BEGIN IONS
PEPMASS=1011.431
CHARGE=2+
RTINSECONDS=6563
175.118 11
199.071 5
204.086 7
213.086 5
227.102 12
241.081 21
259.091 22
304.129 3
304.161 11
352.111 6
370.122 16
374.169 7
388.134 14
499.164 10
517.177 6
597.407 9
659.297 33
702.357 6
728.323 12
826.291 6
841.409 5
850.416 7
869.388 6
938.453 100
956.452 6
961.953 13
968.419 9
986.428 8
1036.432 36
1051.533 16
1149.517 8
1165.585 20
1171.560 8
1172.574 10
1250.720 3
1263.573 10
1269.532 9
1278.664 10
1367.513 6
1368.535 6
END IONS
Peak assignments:
- 938.453: y8-H3PO4+
- 1036.432: y8+
- 659.297: y5+
- 259.091: b2+
- 241.081: b2-H2O+
- 1165.585: y10-H3PO4+
- 370.122: b3-H2O+
- 1051.533: y9-H3PO4+
- 388.134: b3+
- 728.323: y6-H3PO4+
- 227.102: internal-PE
- 304.161: y2+
- 175.118: y1+
- 499.164: b4-H2O+
- 1278.664: y11-H3PO4+
- 968.419: b8-H2O+
- 1149.517: y9+
- 986.428: b8+
- 517.177: b4+
- 826.291: y6+
- 841.409: y7-H3PO4+
Candidates, best first:
1) EEEEELNLPIS(ph)PEEER	99%
PTMs: phosphorylation on S11; Backbone bonds with an ion: 9 of 15; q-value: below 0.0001; Order not fixed by the main ion series: E5-N7, P9-I10, P12-E14

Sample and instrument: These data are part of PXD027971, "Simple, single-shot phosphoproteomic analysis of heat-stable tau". The study's record names Macaca mulatta and Rattus norvegicus. The sample: material: dorsolateral prefrontal cortex; time: 15.5 years of age; age group: young; extract: heat-stable fraction, TiO2 phosphopeptide enrichment. The proteins were cleaved with trypsin. Tandem mass spectra were obtained on Q Exactive.